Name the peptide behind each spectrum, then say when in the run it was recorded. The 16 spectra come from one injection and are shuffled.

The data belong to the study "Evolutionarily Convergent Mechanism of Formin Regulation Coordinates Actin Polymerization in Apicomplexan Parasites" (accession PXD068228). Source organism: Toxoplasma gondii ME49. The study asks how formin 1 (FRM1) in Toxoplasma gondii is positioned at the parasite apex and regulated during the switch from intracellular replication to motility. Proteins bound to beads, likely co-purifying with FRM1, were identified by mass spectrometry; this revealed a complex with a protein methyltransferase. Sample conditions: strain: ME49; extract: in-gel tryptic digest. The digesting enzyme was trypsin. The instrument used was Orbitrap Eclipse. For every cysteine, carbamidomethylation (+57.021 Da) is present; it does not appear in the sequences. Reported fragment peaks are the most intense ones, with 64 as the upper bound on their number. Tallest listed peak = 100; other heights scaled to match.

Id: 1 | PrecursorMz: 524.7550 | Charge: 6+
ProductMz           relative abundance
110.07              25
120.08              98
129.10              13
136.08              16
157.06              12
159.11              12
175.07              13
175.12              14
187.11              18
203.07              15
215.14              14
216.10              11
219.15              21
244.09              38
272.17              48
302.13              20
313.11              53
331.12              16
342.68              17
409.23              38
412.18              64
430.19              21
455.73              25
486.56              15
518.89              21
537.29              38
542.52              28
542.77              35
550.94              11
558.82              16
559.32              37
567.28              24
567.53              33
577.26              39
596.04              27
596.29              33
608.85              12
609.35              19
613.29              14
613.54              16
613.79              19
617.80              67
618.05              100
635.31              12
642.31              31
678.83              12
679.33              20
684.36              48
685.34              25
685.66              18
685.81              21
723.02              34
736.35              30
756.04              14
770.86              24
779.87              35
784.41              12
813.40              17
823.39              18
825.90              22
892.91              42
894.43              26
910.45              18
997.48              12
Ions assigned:
175.12 → y1
272.17 → y2
409.23 → y3
537.29 → y4
684.36 → y5
342.68 → y5^2
813.40 → y6
910.45 → y7
455.73 → y7^2
997.48 → y8
825.90 → y14^2
550.94 → y14^3
894.43 → y15^2
642.31 → y16^3
723.02 → y18^3
756.04 → y19^3
823.39 → y21^3
244.09 → b2
331.12 → b3
430.19 → b4
577.26 → b5
313.11 → b3-H2O
412.18 → b4-H2O
216.10 → a2
159.11 → int(SV-CO)
175.07 → int(SD-CO)
187.11 → int(SV)
203.07 → int(SD)
302.13 → int(VSD)
110.07 → imm H
120.08 → imm F
Candidate: NESVFVSDVLEHHGRPIDDSPEFQHPR
Estimated confidence: 99%
Eluted at 67.1 min

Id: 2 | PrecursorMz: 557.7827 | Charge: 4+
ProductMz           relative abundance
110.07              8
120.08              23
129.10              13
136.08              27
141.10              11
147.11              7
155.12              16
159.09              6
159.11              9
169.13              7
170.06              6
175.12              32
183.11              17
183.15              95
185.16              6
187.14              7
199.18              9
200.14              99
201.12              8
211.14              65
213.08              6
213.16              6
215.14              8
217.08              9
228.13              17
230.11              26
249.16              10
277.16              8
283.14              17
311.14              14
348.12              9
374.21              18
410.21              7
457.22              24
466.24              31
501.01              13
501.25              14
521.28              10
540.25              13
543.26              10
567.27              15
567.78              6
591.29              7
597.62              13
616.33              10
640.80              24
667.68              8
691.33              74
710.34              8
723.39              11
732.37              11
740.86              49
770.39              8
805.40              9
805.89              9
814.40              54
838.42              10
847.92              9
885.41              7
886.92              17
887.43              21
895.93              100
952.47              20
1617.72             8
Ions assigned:
175.12 → y1
466.24 → y8^2
567.27 → y10^2
640.80 → y11^2
691.33 → y12^2
740.86 → y13^2
814.40 → y14^2
543.26 → y14^3
895.93 → y15^2
597.62 → y15^3
952.47 → y16^2
501.01 → y17^4
228.13 → b2
805.40 → y14-H2O^2
805.89 → y14-NH3^2
886.92 → y15-H2O^2
200.14 → a2
183.11 → int(VT-H2O)
183.15 → int(IP-CO)
201.12 → int(VT)
211.14 → int(IP)
249.16 → int(IY-CO)
277.16 → int(IY)
283.14 → int(YF-CO)
311.14 → int(YF)
374.21 → int(PIY)
410.21 → int(YFV)
457.22 → int(GENR)
120.08 → imm F
136.08 → imm Y
501.25 → y17^4 13C
887.43 → y15-H2O^2 13C
Candidate: NIPIYFVTFSDKGENRGDR
Estimated confidence: 99%
Eluted at 74.6 min

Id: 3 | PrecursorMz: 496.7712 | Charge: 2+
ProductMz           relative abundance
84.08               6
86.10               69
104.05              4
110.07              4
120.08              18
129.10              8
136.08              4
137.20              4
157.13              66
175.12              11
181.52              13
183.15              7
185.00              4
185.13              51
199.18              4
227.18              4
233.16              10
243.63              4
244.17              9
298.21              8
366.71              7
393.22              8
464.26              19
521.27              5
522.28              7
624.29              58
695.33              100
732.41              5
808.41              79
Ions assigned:
175.12 → y1
393.22 → y3
464.26 → y4
624.29 → y5
695.33 → y6
808.41 → y7
185.13 → b2
298.21 → b3
157.13 → a2
199.18 → int(LL-CO)
227.18 → int(LL)
86.10 → imm L/I
120.08 → imm F
Candidate: ALLACAFAR
Estimated confidence: 99%
Eluted at 58.8 min

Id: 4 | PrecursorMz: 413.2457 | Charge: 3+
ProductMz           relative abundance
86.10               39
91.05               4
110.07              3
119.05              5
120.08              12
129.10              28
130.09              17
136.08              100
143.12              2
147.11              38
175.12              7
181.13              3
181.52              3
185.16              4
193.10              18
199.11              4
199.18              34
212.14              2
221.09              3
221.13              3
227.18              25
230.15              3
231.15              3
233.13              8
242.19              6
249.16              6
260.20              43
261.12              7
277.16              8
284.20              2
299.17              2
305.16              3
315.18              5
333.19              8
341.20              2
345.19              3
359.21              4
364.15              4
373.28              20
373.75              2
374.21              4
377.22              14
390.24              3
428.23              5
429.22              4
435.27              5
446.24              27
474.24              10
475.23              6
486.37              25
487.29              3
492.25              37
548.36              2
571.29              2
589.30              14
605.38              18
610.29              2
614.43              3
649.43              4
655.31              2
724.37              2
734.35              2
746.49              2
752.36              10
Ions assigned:
147.11 → y1
260.20 → y2
373.28 → y3
486.37 → y4
649.43 → y5
746.49 → y6
373.75 → y6^2
230.15 → b2
377.22 → b3
492.25 → b4
589.30 → b5
752.36 → b6
129.10 → y1-H2O
130.09 → y1-NH3
242.19 → y2-H2O
212.14 → b2-H2O
359.21 → b3-H2O
474.24 → b4-H2O
571.29 → b5-H2O
734.35 → b6-H2O
724.37 → a6
199.18 → int(II-CO)
227.18 → int(II)
233.13 → int(PY-CO)
249.16 → int(YI-CO)
261.12 → int(PY)
277.16 → int(YI)
364.15 → int(TFD)
374.21 → int(PYI)
390.24 → int(YII)
487.29 → int(PYII)
86.10 → imm L/I
120.08 → imm F
136.08 → imm Y
Candidate: KTFDPYIIIK
Estimated confidence: 99%
Eluted at 65.2 min

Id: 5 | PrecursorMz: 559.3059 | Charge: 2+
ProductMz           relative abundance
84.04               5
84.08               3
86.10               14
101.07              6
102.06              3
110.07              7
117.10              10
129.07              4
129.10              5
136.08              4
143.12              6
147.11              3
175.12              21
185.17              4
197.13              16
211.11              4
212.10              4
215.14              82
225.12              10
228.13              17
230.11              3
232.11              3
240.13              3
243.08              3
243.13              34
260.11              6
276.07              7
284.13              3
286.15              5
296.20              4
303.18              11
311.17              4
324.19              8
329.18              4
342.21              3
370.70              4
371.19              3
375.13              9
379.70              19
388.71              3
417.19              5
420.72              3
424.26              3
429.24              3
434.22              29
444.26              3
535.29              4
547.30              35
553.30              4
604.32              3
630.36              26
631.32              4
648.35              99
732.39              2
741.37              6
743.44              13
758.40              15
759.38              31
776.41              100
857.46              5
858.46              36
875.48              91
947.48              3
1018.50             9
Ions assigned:
175.12 → y1
303.18 → y2
434.22 → y3
547.30 → y4
648.35 → y5
776.41 → y6
388.71 → y6^2
875.48 → y7
243.13 → b2
342.21 → b3
286.15 → y2-NH3
417.19 → y3-NH3
631.32 → y5-NH3
758.40 → y6-H2O
759.38 → y6-NH3
379.70 → y6-H2O^2
857.46 → y7-H2O
429.24 → y7-H2O^2
225.12 → b2-H2O
324.19 → b3-H2O
553.30 → b5-H2O
102.06 → a1
215.14 → a2
212.10 → int(QT-H2O)
228.13 → int(VQ)
230.11 → int(QT)
232.11 → int(MQ-CO)
260.11 → int(MQ)
311.17 → int(VQT-H2O)
329.18 → int(VQT)
84.04 → imm E-H2O
86.10 → imm L/I
101.07 → imm Q
Candidate: EIVQTLMQR
Estimated confidence: 99%
Eluted at 54.4 min

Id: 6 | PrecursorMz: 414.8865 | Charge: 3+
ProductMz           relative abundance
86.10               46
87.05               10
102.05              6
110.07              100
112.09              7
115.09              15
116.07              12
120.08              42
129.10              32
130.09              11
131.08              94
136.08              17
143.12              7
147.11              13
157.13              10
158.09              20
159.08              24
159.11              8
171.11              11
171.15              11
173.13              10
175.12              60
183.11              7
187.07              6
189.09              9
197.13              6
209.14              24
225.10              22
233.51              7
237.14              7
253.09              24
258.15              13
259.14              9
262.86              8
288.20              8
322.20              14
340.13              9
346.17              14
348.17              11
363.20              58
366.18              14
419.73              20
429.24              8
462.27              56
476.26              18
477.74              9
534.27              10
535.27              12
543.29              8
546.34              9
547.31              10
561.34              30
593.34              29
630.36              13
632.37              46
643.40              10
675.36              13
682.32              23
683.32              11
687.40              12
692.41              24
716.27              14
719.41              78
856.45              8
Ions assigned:
175.12 → y1
363.20 → y3
462.27 → y4
561.34 → y5
632.37 → y6
719.41 → y7
159.08 → b2
158.09 → y1-NH3
259.14 → y2-NH3
346.17 → y3-NH3
419.73 → y8-H2O^2
131.08 → a2
143.12 → int(AV-CO)
171.11 → int(AV)
189.09 → int(ST)
225.10 → int(HS)
253.09 → int(DH)
258.15 → int(SAV)
340.13 → int(DHS)
366.18 → int(LDH)
86.10 → imm L/I
110.07 → imm H
112.09 → imm R-NH3
Candidate: SALDHSAVVSTR
Estimated confidence: 99%
Eluted at 19.9 min

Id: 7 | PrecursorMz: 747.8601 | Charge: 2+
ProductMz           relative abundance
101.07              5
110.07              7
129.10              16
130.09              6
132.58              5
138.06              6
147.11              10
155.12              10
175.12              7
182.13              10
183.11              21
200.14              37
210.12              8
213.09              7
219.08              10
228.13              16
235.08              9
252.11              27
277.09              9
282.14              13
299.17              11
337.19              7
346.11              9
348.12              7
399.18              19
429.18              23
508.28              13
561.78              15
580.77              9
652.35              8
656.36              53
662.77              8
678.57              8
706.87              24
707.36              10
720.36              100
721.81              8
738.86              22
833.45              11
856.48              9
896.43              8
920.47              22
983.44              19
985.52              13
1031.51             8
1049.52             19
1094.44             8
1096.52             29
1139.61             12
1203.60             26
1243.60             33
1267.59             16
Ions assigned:
147.11 → y1
508.28 → y4
720.36 → y6
833.45 → y7
920.47 → y8
1049.52 → y9
1267.59 → y11
228.13 → b2
299.17 → b3
129.10 → y1-H2O
130.09 → y1-NH3
656.36 → y6-CH4SO
856.48 → y8-CH4SO
985.52 → y9-CH4SO
1031.51 → y9-H2O
1203.60 → y11-CH4SO
210.12 → b2-H2O
282.14 → b3-NH3
429.18 → b4-NH3
101.07 → a1
200.14 → a2
738.86 → precursor-H2O^2
213.09 → int(PD)
219.08 → int(AM(ox))
277.09 → int(M(ox)E)
348.12 → int(AM(ox)E)
Candidate: QVAM(ox)ESIPDM(ox)TIK
Estimated confidence: 99%
Eluted at 41.9 min

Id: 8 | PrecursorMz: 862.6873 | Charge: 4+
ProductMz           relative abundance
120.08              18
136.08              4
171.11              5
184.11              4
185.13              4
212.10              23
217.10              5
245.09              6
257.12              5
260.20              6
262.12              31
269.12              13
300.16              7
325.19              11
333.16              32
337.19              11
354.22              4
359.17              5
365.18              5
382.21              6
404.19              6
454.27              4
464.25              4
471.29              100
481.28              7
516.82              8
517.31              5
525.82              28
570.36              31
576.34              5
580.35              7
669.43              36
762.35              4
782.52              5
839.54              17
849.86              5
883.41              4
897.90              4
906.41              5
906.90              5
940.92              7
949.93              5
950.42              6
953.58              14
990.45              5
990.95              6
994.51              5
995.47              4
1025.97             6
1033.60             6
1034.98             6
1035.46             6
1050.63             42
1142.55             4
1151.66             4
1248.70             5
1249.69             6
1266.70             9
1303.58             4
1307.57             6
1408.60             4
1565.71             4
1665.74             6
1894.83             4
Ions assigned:
260.20 → y2
471.29 → y4
570.36 → y5
669.43 → y6
782.52 → y7
839.54 → y8
953.58 → y9
1050.63 → y10
525.82 → y10^2
576.34 → y11^2
1266.70 → y12
262.12 → b2
333.16 → b3
404.19 → b4
849.86 → b16^2
906.41 → b17^2
949.93 → b18^2
1034.98 → b20^2
454.27 → y4-NH3
1033.60 → y10-NH3
517.31 → y10-NH3^2
1248.70 → y12-H2O
1249.69 → y12-NH3
245.09 → b2-NH3
940.92 → b18-H2O^2
990.45 → b19-H2O^2
990.95 → b19-NH3^2
1025.97 → b20-H2O^2
171.11 → int(VA)
184.11 → int(PN-CO)
185.13 → int(AI)
212.10 → int(PN)
257.12 → int(NAA)
269.12 → int(PNG)
300.16 → int(AID)
325.19 → int(PNI)
382.21 → int(PNGL)
481.28 → int(PNGLV)
580.35 → int(PNGLVV)
120.08 → imm F
136.08 → imm Y
950.42 → b18^2 13C
Candidate: FNAATGDSYTQFGSHNISVAIDTPNGLVVPNIK
Estimated confidence: 99%
Eluted at 93.0 min

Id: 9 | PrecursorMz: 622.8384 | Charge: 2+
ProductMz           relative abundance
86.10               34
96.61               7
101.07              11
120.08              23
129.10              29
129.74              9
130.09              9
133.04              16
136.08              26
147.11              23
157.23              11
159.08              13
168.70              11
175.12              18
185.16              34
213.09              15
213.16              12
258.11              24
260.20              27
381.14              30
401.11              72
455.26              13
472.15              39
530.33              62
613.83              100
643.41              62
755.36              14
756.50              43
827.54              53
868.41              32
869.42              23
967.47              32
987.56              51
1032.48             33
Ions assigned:
147.11 → y1
260.20 → y2
530.33 → y5
643.41 → y6
756.50 → y7
827.54 → y8
987.56 → y9
258.11 → b2
129.10 → y1-H2O
130.09 → y1-NH3
401.11 → b3-NH3
472.15 → b4-NH3
868.41 → b8-H2O
967.47 → b9-H2O
101.07 → a1
613.83 → precursor-H2O^2
185.16 → int(VL-CO)
213.16 → int(VL)
86.10 → imm L/I
133.04 → imm C(cam)
Candidate: QECALLGNVLK
Estimated confidence: 99%
Eluted at 69.6 min

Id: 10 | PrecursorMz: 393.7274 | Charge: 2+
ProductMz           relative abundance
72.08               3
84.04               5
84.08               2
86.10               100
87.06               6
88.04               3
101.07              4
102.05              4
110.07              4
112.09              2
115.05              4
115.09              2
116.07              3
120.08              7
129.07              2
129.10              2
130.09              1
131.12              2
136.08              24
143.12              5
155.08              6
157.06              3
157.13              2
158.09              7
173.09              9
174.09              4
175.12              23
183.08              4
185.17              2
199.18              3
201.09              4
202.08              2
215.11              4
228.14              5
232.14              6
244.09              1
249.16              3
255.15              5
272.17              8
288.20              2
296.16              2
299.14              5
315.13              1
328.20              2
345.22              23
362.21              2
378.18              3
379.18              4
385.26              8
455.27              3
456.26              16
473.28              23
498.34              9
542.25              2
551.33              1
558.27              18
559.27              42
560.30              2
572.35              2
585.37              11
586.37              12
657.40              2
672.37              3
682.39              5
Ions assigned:
175.12 → y1
288.20 → y2
345.22 → y3
473.28 → y4
586.37 → y5
657.40 → y6
201.09 → b2
158.09 → y1-NH3
328.20 → y3-NH3
455.27 → y4-H2O
456.26 → y4-NH3
183.08 → b2-H2O
296.16 → b3-H2O
102.05 → a1
173.09 → a2
84.04 → imm E-H2O
86.10 → imm L/I
101.07 → imm Q
112.09 → imm R-NH3
Candidate: EALQGLR
Estimated confidence: 99%
Eluted at 22.5 min

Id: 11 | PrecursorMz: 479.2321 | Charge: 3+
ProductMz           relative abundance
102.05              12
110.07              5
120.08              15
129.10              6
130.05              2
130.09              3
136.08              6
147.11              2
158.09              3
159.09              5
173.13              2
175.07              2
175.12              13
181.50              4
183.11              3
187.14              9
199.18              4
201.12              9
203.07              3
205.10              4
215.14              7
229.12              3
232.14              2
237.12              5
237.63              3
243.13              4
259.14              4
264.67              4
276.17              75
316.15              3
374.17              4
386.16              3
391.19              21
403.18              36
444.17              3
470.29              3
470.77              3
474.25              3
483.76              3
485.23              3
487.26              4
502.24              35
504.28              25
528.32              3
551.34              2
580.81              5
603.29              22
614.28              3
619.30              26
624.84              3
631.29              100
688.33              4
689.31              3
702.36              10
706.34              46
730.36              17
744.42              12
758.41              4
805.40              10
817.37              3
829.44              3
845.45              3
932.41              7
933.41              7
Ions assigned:
175.12 → y1
276.17 → y2
391.19 → y3
504.28 → y4
619.30 → y5
706.34 → y6
805.40 → y7
403.18 → b3
502.24 → b4
631.29 → b5
316.15 → b5^2
730.36 → b6
932.41 → b8
158.09 → y1-NH3
259.14 → y2-NH3
374.17 → y3-NH3
688.33 → y6-H2O
689.31 → y6-NH3
474.25 → a4
603.29 → a5
702.36 → a6
175.07 → int(SD-CO)
201.12 → int(VE-CO)
203.07 → int(SD)
229.12 → int(VE)
102.05 → imm E
933.41 → b8 13C
Candidate: RMDVEVSDIDTR
Estimated confidence: 99%
Eluted at 41.9 min

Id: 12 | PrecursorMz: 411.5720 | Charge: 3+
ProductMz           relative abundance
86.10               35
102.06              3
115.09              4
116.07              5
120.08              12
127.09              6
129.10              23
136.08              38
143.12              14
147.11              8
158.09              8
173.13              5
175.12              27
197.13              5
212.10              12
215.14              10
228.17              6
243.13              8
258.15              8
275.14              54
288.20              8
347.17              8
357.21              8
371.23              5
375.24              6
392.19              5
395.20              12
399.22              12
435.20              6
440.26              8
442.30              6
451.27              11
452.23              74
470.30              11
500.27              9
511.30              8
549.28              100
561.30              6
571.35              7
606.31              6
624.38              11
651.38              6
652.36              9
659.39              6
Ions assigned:
175.12 → y1
395.20 → y3
452.23 → y4
549.28 → y5
275.14 → y5^2
228.17 → b2
357.21 → b3
470.30 → b4
158.09 → y1-NH3
435.20 → y4-NH3
442.30 → a4
197.13 → int(IT-H2O)
212.10 → int(PGG)
215.14 → int(IT)
243.13 → int(EI)
258.15 → int(KE)
371.23 → int(KEI)
86.10 → imm L/I
102.06 → imm E
136.08 → imm Y
Candidate: VKEIITPGGYR
Estimated confidence: 99%
Eluted at 30.7 min

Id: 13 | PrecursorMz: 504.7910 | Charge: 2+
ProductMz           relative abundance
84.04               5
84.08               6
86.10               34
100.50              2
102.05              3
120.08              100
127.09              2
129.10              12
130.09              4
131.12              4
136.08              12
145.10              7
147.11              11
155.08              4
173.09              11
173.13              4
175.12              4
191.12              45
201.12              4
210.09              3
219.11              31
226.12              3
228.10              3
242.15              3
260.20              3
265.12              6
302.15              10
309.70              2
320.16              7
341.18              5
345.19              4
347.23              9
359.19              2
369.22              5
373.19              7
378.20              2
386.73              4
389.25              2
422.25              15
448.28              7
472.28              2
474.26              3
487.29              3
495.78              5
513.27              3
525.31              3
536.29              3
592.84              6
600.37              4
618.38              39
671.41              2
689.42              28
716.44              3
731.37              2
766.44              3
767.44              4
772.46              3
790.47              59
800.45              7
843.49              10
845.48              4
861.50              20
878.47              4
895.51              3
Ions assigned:
147.11 → y1
260.20 → y2
347.23 → y3
448.28 → y4
618.38 → y6
309.70 → y6^2
689.42 → y7
790.47 → y8
861.50 → y9
219.11 → b2
320.16 → b3
129.10 → y1-H2O
130.09 → y1-NH3
487.29 → y5-H2O
600.37 → y6-H2O
671.41 → y7-H2O
772.46 → y8-H2O
386.73 → y8-H2O^2
843.49 → y9-H2O
422.25 → y9-H2O^2
302.15 → b3-H2O
373.19 → b4-H2O
731.37 → b8-H2O
191.12 → a2
495.78 → precursor-H2O^2
145.10 → int(AT-CO)
155.08 → int(AT-H2O)
173.09 → int(AT)
173.13 → int(SL-CO)
201.12 → int(SL)
242.15 → int(AIG)
359.19 → int(IGTS)
84.08 → imm K-NH3
86.10 → imm L/I
120.08 → imm F
Candidate: FATAIGTSLK
Estimated confidence: 99%
Eluted at 47.9 min

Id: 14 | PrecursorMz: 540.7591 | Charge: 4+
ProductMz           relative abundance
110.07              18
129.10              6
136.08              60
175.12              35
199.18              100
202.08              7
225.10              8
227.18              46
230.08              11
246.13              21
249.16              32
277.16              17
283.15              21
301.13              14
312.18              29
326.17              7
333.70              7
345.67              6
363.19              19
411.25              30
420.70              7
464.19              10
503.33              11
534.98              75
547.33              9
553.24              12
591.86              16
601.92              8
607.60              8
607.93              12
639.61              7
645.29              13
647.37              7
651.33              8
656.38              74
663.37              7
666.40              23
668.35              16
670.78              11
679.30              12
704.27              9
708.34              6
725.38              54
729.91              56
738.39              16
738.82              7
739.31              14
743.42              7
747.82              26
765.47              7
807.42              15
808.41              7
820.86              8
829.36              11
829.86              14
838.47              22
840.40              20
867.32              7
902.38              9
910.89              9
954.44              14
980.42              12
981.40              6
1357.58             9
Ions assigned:
175.12 → y1
312.18 → y2
411.25 → y3
668.35 → y5
725.38 → y6
363.19 → y6^2
840.40 → y7
420.70 → y7^2
954.44 → y8
1357.58 → y12
679.30 → y12^2
747.82 → y13^2
829.36 → y14^2
553.24 → y14^3
910.89 → y15^2
607.60 → y15^3
645.29 → y16^3
227.18 → b2
503.33 → b4
666.40 → b5
651.33 → y5-NH3
326.17 → y5-NH3^2
708.34 → y6-NH3
670.78 → y12-NH3^2
738.82 → y13-H2O^2
739.31 → y13-NH3^2
902.38 → y15-NH3^2
199.18 → a2
202.08 → int(SN)
225.10 → int(HS)
230.08 → int(DN)
249.16 → int(LY-CO)
277.16 → int(LY)
301.13 → int(YH)
464.19 → int(YYH)
110.07 → imm H
136.08 → imm Y
607.93 → y15^3 13C
829.86 → y14^2 13C
Candidate: LLLYYHSNSDNDGQEVHR
Estimated confidence: 99%
Eluted at 39.1 min

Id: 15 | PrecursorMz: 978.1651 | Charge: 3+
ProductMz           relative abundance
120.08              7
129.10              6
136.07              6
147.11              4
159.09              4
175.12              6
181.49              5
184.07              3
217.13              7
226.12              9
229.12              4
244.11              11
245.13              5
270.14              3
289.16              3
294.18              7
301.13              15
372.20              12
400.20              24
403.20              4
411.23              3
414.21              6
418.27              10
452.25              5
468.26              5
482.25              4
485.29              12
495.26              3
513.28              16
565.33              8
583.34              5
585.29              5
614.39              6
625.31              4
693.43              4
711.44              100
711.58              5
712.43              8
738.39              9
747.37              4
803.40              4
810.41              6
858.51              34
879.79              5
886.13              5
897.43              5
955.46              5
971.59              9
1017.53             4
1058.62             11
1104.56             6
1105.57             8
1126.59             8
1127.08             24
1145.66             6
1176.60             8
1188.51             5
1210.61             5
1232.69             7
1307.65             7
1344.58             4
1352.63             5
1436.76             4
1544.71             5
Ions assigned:
147.11 → y1
418.27 → y4
614.39 → y6
711.44 → y7
858.51 → y8
971.59 → y9
1058.62 → y10
1145.66 → y11
1232.69 → y12
1436.76 → y14
1210.61 → y24^2
244.11 → b2
301.13 → b3
400.20 → b4
513.28 → b5
738.39 → b7
129.10 → y1-H2O
693.43 → y7-H2O
1176.60 → b12-NH3
372.20 → a4
485.29 → a5
217.13 → int(FP-CO)
226.12 → int(PQ)
229.12 → int(VE)
245.13 → int(FP)
294.18 → int(PPV)
452.25 → int(PPVSA)
565.33 → int(PPVSAL)
585.29 → int(PATSVE)
120.08 → imm F
159.09 → imm W
Candidate: GWGVIPQPATSVESSGM(ox)SSSLFPPVSALK
Estimated confidence: 99%
Eluted at 105.0 min

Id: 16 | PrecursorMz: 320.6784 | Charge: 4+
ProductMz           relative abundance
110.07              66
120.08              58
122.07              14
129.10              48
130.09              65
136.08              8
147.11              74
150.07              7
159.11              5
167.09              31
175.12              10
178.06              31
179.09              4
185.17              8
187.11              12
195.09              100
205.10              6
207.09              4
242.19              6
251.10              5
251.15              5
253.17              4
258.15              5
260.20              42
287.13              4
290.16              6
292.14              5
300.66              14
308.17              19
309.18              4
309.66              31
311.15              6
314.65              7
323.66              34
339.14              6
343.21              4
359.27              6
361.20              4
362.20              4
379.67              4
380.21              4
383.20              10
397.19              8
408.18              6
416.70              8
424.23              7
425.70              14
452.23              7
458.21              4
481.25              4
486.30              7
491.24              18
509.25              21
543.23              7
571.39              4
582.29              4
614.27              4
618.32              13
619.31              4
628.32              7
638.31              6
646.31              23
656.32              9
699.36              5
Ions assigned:
147.11 → y1
260.20 → y2
359.27 → y3
195.09 → b2
308.17 → b3
452.23 → b5
509.25 → b6
646.31 → b7
323.66 → b7^2
397.19 → b8^2
425.70 → b9^2
129.10 → y1-H2O
130.09 → y1-NH3
242.19 → y2-H2O
290.16 → b3-H2O
491.24 → b6-H2O
314.65 → b7-H2O^2
416.70 → b9-H2O^2
167.09 → a2
424.23 → a5
481.25 → a6
618.32 → a7
205.10 → int(FG)
251.15 → int(HL)
258.15 → int(LGS)
339.14 → int(GSGH)
110.07 → imm H
120.08 → imm F
Candidate: GHLGSGHFGAVIK
Estimated confidence: 99%
Eluted at 23.9 min